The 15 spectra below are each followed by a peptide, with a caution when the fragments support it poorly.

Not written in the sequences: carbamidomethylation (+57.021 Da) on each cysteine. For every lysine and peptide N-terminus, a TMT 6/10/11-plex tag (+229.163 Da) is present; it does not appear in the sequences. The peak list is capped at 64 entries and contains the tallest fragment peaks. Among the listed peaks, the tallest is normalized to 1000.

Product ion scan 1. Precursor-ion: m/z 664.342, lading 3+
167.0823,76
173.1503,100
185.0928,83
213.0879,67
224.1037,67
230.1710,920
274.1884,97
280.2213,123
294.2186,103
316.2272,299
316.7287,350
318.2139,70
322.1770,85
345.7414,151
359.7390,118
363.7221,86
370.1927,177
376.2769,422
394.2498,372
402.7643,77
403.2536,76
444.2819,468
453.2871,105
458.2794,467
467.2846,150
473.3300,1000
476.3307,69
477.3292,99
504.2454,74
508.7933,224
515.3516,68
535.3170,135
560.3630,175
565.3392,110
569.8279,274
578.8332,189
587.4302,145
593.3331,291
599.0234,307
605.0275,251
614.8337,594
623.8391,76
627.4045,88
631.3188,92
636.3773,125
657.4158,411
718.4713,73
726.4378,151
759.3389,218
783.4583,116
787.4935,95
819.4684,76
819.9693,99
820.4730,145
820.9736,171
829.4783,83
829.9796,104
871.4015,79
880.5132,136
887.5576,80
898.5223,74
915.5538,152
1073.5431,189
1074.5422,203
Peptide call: KMS(ph)QPGS(ph)PSPK
Assignment confidence: 98%
Bonds covered: 6 of 10; Observed mass: 1990.004 Da
Fragment annotation:
intact tag: 230.1710
b1 2+: 294.2186
b2 2+: 359.7390
y5-H3PO4 2+: 363.7221
y1: 376.2769
b3-H3PO4 2+: 394.2498
b4-H3PO4 2+: 458.2794
y2: 473.3300
b6-H3PO4 2+: 535.3170
y3: 560.3630
b1: 587.4302
y4: 657.4158
b2: 718.4713
y5-H3PO4: 726.4378
y6-H3PO4: 783.4583
b3-H3PO4: 787.4935
y7-H3PO4: 880.5132
b4-H3PO4: 915.5538

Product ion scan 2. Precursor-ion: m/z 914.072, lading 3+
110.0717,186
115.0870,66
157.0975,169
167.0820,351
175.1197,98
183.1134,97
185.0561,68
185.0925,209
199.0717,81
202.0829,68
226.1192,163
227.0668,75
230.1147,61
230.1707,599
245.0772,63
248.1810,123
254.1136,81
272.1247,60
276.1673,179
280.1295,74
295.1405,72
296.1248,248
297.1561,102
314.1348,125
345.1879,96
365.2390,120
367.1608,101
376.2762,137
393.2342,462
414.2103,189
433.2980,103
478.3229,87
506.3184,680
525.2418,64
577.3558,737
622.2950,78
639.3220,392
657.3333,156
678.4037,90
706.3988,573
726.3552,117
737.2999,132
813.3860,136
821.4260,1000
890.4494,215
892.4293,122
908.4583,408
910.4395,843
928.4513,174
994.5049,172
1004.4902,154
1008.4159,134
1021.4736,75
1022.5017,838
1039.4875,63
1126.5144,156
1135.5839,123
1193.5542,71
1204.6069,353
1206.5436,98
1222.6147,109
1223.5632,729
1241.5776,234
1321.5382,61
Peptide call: YLAEDSNISVPSEPSS(ph)PQSS(ph)TR
Assignment confidence: 30%
Other possibilities: YLAEDSNIS(ph)VPSEPSSPQSS(ph)TR, probability 20%; YLAEDSNISVPS(ph)EPSSPQSS(ph)TR, probability 10%; YLAEDSNISVPSEPSSPQS(ph)S(ph)TR, probability 5%
Observed mass: 2739.194 Da
Fragment annotation (top candidate):
int(PS-CO): 157.0975
int(PS-H2O): 167.0820
y1: 175.1197
int(PS): 185.0925
int(SN): 202.0829
int(PQ): 226.1192
int(ED-H2O): 227.0668
intact tag: 230.1707
int(ED): 245.0772
y2: 276.1673
int(PSE-H2O): 296.1248
int(PSE): 314.1348
y3-H3PO4: 345.1879
a1: 365.2390
b1: 393.2342
a2: 478.3229
b2: 506.3184
b3: 577.3558
y6-H3PO4: 657.3333
a4: 678.4037
b4: 706.3988
y6-H2O: 737.2999
b5: 821.4260
b6-H2O: 890.4494
b6: 908.4583
a7: 994.5049
b7-H2O: 1004.4902
y9-H3PO4: 1008.4159
b7: 1022.5017
b8: 1135.5839
b9-H2O: 1204.6069
b9: 1222.6147
y12-H3PO4: 1321.5382

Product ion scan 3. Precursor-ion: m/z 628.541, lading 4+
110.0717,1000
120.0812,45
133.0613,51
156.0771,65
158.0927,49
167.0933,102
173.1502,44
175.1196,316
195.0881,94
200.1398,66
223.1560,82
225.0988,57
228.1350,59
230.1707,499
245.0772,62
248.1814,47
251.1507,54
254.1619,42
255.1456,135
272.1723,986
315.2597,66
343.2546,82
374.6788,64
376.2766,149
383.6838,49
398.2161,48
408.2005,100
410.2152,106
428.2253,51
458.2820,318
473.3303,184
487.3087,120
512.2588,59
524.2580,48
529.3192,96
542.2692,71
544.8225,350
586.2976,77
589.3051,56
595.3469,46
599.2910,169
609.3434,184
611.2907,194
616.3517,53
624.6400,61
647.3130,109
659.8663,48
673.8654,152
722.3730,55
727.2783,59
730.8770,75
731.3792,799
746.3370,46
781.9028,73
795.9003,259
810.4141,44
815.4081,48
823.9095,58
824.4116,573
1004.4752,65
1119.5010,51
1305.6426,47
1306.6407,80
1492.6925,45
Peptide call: IDASKN(deam)EEDEGHSNSS(ph)PR
Assignment confidence: 95%
Other possibilities: IDASKN(deam)EEDEGHSNS(ph)SPR, probability 5%
Bonds covered: 15 of 17; Observed mass: 2510.135 Da
Fragment annotation (top candidate):
immonium H: 110.0717
y1-NH3: 158.0927
int(GH-CO): 167.0933
y1: 175.1196
int(GH): 195.0881
int(HS): 225.0988
intact tag: 230.1707
int(N(deam)E): 245.0772
y2-H2O: 254.1619
y2-NH3: 255.1456
y2: 272.1723
a1: 315.2597
b1: 343.2546
y7-H3PO4 2+: 383.6838
y4-H3PO4: 428.2253
b2: 458.2820
b5 2+: 487.3087
b3: 529.3192
y5-H3PO4: 542.2692
b6 2+: 544.8225
b7 2+: 609.3434
b4: 616.3517
b13 3+: 624.6400
b8 2+: 673.8654
b9-H2O 2+: 722.3730
y6: 727.2783
b9 2+: 731.3792
b10 2+: 795.9003
b11-H2O 2+: 815.4081
b11 2+: 824.4116

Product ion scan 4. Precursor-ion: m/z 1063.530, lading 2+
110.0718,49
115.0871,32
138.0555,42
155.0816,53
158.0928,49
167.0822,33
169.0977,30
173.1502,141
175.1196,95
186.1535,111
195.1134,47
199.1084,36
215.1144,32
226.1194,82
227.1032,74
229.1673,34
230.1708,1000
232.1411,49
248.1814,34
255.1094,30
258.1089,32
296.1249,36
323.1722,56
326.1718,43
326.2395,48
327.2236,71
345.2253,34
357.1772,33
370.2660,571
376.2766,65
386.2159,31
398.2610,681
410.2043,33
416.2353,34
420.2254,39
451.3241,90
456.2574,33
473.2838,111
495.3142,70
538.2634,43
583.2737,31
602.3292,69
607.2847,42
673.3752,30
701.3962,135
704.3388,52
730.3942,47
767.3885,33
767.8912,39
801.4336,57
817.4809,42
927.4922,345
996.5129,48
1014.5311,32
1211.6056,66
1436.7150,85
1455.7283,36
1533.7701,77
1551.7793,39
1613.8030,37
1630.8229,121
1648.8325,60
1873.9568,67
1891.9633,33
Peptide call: PAPPPQSQS(ph)PEVEQLGR
Assignment confidence: 80%
Other possibilities: PAPPPQS(ph)QSPEVEQLGR, probability 20%
Observed mass: 2125.045 Da
Fragment annotation (top candidate):
y1-NH3: 158.0928
int(AP): 169.0977
y1: 175.1196
int(PP): 195.1134
int(PE-CO): 199.1084
y2-NH3: 215.1144
int(PQ): 226.1194
int(PE): 227.1032
intact tag: 230.1708
y2: 232.1411
int(EQ): 258.1089
int(PPQ): 323.1722
int(PEV): 326.1718
b1: 327.2236
y3: 345.2253
int(VEQ): 357.1772
a2: 370.2660
b2: 398.2610
int(PPQS): 410.2043
int(PPPQ): 420.2254
y4-NH3: 456.2574
y4: 473.2838
b3: 495.3142
int(PPQSQ): 538.2634
int(PEVEQ): 583.2737
y5: 602.3292
y6: 701.3962
y14-H3PO4 2+: 767.3885
y14-H3PO4 2+ iso1: 767.8912
b6: 817.4809
y8: 927.4922
y9-H3PO4: 996.5129
y11-H3PO4: 1211.6056
y13-H3PO4: 1436.7150
y14-H3PO4: 1533.7701
y15-H3PO4: 1630.8229

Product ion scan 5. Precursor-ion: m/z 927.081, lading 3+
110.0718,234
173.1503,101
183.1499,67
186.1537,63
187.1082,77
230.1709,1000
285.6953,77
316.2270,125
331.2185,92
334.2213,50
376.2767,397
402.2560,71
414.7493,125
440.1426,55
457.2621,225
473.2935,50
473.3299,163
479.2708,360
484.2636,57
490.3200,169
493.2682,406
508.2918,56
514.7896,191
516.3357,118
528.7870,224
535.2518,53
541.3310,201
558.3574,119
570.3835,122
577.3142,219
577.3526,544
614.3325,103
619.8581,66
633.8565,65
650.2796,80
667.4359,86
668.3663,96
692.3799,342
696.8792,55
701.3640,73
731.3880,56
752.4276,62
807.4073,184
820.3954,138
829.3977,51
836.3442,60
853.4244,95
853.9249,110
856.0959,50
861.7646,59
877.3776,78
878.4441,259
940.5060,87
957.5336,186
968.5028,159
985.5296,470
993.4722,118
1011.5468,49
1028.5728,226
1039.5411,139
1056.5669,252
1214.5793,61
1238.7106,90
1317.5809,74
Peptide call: TARPNSEAPLS(ph)GS(ph)EDADDSNK
Assignment confidence: 99%
Bonds covered: 14 of 20; Observed mass: 2778.221 Da
Fragment annotation:
intact tag: 230.1709
b1: 331.2185
y1: 376.2767
b2: 402.2560
y2-NH3: 473.2935
b7-H2O 2+: 484.2636
y2: 490.3200
b7 2+: 493.2682
b8 2+: 528.7870
b3-NH3: 541.3310
b3: 558.3574
b9 2+: 577.3142
y3: 577.3526
b10 2+: 633.8565
b11-H3PO4 2+: 668.3663
y4: 692.3799
b12-H3PO4 2+: 696.8792
b5-NH3: 752.4276
y5: 807.4073
y6: 878.4441
a7: 957.5336
b7-NH3: 968.5028
b7: 985.5296
y7: 993.4722
a8: 1028.5728
b8-NH3: 1039.5411
b8: 1056.5669

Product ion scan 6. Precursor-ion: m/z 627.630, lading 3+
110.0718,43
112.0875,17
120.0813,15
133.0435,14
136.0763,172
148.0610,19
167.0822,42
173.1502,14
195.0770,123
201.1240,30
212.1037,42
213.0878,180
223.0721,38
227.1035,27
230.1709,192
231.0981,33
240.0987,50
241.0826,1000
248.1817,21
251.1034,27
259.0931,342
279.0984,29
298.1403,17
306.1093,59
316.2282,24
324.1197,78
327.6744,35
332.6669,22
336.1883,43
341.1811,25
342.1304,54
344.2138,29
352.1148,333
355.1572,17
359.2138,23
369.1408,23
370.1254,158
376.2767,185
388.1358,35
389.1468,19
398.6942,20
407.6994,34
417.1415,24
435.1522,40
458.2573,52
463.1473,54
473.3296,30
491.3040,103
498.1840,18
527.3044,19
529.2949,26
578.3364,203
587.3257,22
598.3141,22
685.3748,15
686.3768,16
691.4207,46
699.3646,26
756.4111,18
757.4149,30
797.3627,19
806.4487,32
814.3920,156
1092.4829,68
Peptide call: NNAS(ph)TDYDLSDK
Assignment confidence: 70%
Other possibilities: NNAST(ph)DYDLSDK, probability 25%
Observed mass: 1879.868 Da
Fragment annotation (top candidate):
immonium Y: 136.0763
intact tag: 230.1709
b1: 344.2138
y1: 376.2767
b2: 458.2573
y2: 491.3040
b3: 529.2949
y3: 578.3364
b4-H3PO4: 598.3141
y4: 691.4207
b5-H3PO4: 699.3646
y5: 806.4487
b6-H3PO4: 814.3920
b8-H3PO4: 1092.4829

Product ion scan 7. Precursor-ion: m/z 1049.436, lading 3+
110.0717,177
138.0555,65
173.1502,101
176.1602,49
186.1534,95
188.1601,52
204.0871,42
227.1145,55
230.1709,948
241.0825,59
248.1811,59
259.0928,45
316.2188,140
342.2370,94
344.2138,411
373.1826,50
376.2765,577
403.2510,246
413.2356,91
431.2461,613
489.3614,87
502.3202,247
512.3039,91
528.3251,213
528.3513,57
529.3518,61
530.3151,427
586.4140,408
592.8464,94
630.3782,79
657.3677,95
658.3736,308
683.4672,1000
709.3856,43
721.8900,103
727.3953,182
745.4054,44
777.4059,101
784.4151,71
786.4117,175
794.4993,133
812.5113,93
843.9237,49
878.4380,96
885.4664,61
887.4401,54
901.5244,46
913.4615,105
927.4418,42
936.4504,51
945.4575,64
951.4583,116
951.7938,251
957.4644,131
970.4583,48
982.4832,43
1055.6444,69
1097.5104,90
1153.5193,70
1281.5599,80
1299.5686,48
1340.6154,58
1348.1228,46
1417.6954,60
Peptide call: NSVQS(ph)GES(ph)DS(ph)DEEEESREPPIK
Assignment confidence: 99%
Bonds covered: 15 of 21; Observed mass: 3145.286 Da
Fragment annotation:
intact tag: 230.1709
int(EE-H2O): 241.0825
int(EE): 259.0928
a1: 316.2188
y4 2+: 342.2370
b1: 344.2138
int(ESR): 373.1826
y1: 376.2765
a2: 403.2510
b2-H2O: 413.2356
b2: 431.2461
y2: 489.3614
a3: 502.3202
b3-H2O: 512.3039
y7 2+: 528.3251
b3: 530.3151
y3: 586.4140
y8 2+: 592.8464
a4: 630.3782
y9 2+: 657.3677
b4: 658.3736
y4: 683.4672
y10 2+: 721.8900
b5-H3PO4: 727.3953
y11-H2O 2+: 777.4059
b6-H3PO4: 784.4151
y11 2+: 786.4117
y5-H2O: 794.4993
y5: 812.5113
y12 2+: 843.9237
y13-H3PO4 2+: 878.4380
b7-H3PO4: 913.4615
y7: 1055.6444

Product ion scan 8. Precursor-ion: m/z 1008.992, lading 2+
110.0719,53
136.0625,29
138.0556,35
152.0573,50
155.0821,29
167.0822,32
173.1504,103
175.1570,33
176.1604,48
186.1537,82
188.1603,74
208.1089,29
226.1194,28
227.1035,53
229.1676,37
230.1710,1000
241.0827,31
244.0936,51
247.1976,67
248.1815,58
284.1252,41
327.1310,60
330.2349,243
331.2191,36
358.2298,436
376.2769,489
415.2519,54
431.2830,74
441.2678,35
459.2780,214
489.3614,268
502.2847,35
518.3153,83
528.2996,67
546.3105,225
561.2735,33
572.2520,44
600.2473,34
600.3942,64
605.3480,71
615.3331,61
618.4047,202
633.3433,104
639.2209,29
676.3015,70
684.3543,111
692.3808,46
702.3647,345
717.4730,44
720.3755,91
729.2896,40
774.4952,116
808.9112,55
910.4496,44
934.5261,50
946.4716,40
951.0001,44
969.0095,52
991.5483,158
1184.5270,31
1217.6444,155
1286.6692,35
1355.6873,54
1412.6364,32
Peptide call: QTSSS(ph)PEGCGVEIK
Assignment confidence: 98%
Bonds covered: 12 of 13; Observed mass: 2015.969 Da
Fragment annotation:
int(PE): 227.1035
intact tag: 230.1710
int(PEG): 284.1252
a1: 330.2349
b1: 358.2298
y1: 376.2769
a2: 431.2830
b2-H2O: 441.2678
b2: 459.2780
y2: 489.3614
a3: 518.3153
b3-H2O: 528.2996
b3: 546.3105
int(PEGCGV): 600.2473
y3-H2O: 600.3942
a4: 605.3480
b4-H2O: 615.3331
y3: 618.4047
b4: 633.3433
b5-H3PO4: 702.3647
y4: 717.4730
y5: 774.4952
y6: 934.5261
y7: 991.5483
y9: 1217.6444
y10-H3PO4: 1286.6692

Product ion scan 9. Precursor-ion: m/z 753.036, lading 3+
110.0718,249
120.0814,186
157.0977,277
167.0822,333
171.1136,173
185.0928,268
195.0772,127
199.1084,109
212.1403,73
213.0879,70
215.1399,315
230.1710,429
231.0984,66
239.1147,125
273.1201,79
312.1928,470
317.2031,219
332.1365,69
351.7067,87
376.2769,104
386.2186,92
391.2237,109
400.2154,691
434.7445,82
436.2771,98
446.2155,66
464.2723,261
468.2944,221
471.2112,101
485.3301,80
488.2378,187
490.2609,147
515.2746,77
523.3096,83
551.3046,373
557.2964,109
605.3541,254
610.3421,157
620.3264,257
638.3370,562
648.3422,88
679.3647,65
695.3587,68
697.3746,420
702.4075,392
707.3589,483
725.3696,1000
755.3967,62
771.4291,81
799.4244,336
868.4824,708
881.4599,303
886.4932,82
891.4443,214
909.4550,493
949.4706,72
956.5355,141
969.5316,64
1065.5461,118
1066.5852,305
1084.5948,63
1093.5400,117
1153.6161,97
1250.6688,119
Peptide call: not identified
Observed mass: 2256.086 Da

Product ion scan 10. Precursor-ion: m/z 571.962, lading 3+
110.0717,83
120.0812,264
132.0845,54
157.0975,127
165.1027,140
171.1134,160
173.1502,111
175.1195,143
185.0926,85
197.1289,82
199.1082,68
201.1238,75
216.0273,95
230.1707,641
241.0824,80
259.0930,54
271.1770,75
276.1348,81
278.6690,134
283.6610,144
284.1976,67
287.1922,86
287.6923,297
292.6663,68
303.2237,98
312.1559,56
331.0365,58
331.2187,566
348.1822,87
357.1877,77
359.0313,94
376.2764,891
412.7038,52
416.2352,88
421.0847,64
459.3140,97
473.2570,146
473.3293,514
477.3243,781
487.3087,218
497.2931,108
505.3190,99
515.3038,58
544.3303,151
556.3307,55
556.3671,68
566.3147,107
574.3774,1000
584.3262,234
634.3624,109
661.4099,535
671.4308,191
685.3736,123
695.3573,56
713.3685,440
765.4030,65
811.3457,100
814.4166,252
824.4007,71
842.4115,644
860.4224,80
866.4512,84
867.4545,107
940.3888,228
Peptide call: TPSS(ph)EEISPTK
Assignment confidence: 85%
Other possibilities: TPS(ph)SEEISPTK, probability 10%
Bonds covered: 8 of 10; Observed mass: 1712.864 Da
Fragment annotation (top candidate):
int(PS-CO): 157.0975
int(PT-CO): 171.1134
int(PS): 185.0926
int(PT): 199.1082
int(IS): 201.1238
intact tag: 230.1707
int(EE-H2O): 241.0824
int(EE): 259.0930
y3 2+: 287.6923
a1: 303.2237
b1: 331.2187
y1: 376.2764
y2-H2O: 459.3140
y2: 477.3243
a3: 487.3087
b3-H2O: 497.2931
b3: 515.3038
y3-H2O: 556.3671
y3: 574.3774
b4-H3PO4: 584.3262
y4: 661.4099
b5-H3PO4: 713.3685
b5: 811.3457
b6-H3PO4: 842.4115
b6: 940.3888

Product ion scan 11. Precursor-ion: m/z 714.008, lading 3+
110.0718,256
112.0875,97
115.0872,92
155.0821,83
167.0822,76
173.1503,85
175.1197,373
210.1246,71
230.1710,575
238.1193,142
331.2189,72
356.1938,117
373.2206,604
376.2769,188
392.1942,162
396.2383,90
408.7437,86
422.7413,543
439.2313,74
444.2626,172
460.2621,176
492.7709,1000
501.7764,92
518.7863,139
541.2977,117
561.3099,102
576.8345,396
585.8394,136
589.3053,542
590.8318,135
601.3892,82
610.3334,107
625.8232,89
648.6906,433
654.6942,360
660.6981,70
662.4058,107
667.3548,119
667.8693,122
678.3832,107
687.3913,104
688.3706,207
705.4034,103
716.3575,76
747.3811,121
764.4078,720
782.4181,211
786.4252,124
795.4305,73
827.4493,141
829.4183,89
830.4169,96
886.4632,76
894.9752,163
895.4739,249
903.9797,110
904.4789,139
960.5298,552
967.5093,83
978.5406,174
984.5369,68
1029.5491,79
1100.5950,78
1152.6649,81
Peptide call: TEEVRAS(ph)PVPGPGT(ph)PTR
Assignment confidence: 99%
Bonds covered: 7 of 16; Observed mass: 2139.002 Da
Fragment annotation:
immonium R-NH3: 112.0875
int(PG): 155.0821
y1: 175.1197
intact tag: 230.1710
b1: 331.2189
y3-NH3: 356.1938
y3: 373.2206
b5 2+: 422.7413
b2: 460.2621
b7-H3PO4 2+: 492.7709
b8-H3PO4 2+: 541.2977
a3: 561.3099
b3: 589.3053
b9-H3PO4 2+: 590.8318
y6-H3PO4: 610.3334
y7-H3PO4: 667.3548
b11-H3PO4 2+: 667.8693
b4: 688.3706
y8-H3PO4: 764.4078
b5-NH3: 827.4493
y10-H3PO4: 960.5298
b7-H3PO4: 984.5369

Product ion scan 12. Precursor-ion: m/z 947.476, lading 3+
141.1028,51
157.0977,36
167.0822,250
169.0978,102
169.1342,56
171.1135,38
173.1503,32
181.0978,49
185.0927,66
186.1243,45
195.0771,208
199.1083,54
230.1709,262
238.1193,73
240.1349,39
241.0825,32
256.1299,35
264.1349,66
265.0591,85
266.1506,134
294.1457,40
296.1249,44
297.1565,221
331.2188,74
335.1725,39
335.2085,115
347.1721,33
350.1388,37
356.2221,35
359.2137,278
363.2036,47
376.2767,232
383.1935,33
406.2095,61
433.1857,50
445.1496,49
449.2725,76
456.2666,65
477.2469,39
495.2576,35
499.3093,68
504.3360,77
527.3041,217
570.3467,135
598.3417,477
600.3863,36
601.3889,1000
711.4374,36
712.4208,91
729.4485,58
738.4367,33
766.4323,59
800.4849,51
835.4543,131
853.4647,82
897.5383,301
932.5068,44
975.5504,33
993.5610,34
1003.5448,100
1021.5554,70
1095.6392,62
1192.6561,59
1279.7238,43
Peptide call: EPAAPASPAPS(ph)PVPS(ph)PTPAQPQK
Assignment confidence: 65%
Other possibilities: EPAAPAS(ph)PAPS(ph)PVPSPTPAQPQK, probability 30%
Observed mass: 2839.406 Da
Fragment annotation (top candidate):
int(PA-CO): 141.1028
int(SP-CO): 157.0977
int(SP-H2O): 167.0822
int(PA): 169.0978
int(PT-CO): 171.1135
int(PT-H2O): 181.0978
int(SP): 185.0927
int(PT): 199.1083
intact tag: 230.1709
int(PAS-H2O): 238.1193
int(PAA): 240.1349
int(PAS): 256.1299
int(PS(ph)): 265.0591
int(PAP): 266.1506
int(PAQ): 297.1565
a1: 331.2188
b1: 359.2137
y1: 376.2767
y6 2+: 449.2725
b2: 456.2666
int(PTPAQ): 495.2576
a3: 499.3093
y2: 504.3360
b3: 527.3041
a4: 570.3467
b4: 598.3417
y3: 601.3889
y4-H2O: 711.4374
y4-NH3: 712.4208
y4: 729.4485
a6: 738.4367
b6: 766.4323
y5: 800.4849
b7-H2O: 835.4543
b7: 853.4647
y6: 897.5383
b8-H2O: 932.5068
a9: 993.5610
b9-H2O: 1003.5448
b9: 1021.5554
y8: 1095.6392

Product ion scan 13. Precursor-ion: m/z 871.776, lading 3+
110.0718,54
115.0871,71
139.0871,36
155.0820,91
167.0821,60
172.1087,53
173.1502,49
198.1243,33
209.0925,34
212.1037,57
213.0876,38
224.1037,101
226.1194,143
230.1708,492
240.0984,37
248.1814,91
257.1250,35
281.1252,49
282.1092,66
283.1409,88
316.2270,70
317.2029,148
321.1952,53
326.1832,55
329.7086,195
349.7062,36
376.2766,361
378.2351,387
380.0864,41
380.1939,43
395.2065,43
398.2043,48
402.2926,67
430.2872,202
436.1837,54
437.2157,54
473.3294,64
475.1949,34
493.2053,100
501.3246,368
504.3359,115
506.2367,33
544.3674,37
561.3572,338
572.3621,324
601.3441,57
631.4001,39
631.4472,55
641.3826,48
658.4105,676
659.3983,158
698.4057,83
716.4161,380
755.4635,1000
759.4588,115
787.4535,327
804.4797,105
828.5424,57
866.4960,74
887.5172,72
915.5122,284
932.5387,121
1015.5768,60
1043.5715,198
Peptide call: SLAASGAQQPDS(ph)PGGPQPPGQK
Assignment confidence: 99%
Bonds covered: 14 of 21; Observed mass: 2612.306 Da
Fragment annotation:
int(PG): 155.0820
int(QP-CO): 198.1243
int(PGG): 212.1037
int(PD): 213.0876
int(QP): 226.1194
intact tag: 230.1708
int(QQ): 257.1250
int(GPQ): 283.1409
b1: 317.2029
y4-NH3 2+: 321.1952
y4 2+: 329.7086
y1: 376.2766
y5 2+: 378.2351
int(PDS(ph)): 380.0864
int(GPQP): 380.1939
a2: 402.2926
b2: 430.2872
int(PGGPQ): 437.2157
a3: 473.3294
b3: 501.3246
y2: 504.3359
a4: 544.3674
y3: 561.3572
b4: 572.3621
a5: 631.4001
b5-H2O: 641.3826
y4: 658.4105
b5: 659.3983
b6-H2O: 698.4057
b6: 716.4161
y5: 755.4635
a7: 759.4588
b7: 787.4535
y6-NH3: 866.4960
a8: 887.5172
b8: 915.5122
a9: 1015.5768
b9: 1043.5715

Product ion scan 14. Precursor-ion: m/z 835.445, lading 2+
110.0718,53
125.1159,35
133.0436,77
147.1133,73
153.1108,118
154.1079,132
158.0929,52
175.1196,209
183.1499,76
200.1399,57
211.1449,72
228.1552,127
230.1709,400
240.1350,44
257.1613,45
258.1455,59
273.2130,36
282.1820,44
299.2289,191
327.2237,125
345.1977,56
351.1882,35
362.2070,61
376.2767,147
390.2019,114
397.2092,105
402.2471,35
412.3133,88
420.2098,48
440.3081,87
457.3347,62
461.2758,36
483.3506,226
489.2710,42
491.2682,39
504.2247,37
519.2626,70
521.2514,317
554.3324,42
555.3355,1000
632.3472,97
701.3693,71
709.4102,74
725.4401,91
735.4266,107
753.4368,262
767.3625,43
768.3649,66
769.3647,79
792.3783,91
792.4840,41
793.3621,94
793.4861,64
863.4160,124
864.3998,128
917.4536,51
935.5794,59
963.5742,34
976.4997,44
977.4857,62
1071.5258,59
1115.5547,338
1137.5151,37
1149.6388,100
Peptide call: none found
Observed mass: 1668.875 Da

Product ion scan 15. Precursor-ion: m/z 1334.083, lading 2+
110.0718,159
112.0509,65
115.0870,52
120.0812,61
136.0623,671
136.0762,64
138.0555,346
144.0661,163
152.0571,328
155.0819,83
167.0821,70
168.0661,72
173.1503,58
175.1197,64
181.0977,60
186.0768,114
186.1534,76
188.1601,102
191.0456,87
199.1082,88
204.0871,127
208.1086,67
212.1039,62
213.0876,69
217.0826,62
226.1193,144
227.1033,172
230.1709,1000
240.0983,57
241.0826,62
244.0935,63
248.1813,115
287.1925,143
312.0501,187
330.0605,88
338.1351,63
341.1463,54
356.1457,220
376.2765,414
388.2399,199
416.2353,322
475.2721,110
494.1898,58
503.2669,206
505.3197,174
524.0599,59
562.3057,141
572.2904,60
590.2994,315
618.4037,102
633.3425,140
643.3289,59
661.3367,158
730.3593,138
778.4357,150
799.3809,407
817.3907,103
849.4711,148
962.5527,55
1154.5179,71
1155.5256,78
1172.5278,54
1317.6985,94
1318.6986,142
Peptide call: GESSAS(ph)S(ph)PEEPEEIACLEK
Assignment confidence: 99%
Bonds covered: 12 of 18; Observed mass: 2666.151 Da
Fragment annotation:
intact tag: 230.1709
b1: 287.1925
int(PEE-H2O): 338.1351
int(PEE): 356.1457
y1: 376.2765
a2: 388.2399
b2: 416.2353
a3: 475.2721
b3: 503.2669
y2: 505.3197
a4: 562.3057
b4-H2O: 572.2904
b4: 590.2994
y3: 618.4037
a5: 633.3425
b5-H2O: 643.3289
b5: 661.3367
b6-H3PO4: 730.3593
y4: 778.4357
y5: 849.4711
y6: 962.5527
y9: 1317.6985
y9 iso1: 1318.6986

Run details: Organism of origin: Mus musculus. The study examines signaling changes underlying beta-cell dysfunction in obese diabetic db/db mice and their recovery toward a normal phenotype when moved from a hyperglycemic to a euglycemic environment. Pancreatic islets from db/db and wild-type mice were profiled by TMT-based quantitative phosphoproteomics and sialylated N-glycopeptide proteomics. Islet proteins digested, TMT labeled, sequential TiO2 enrichment of phosphopeptides and formerly sialylated N-linked glycopeptides; LC-MS/MS on Orbitrap Fusion Lumos and Q Exactive HF.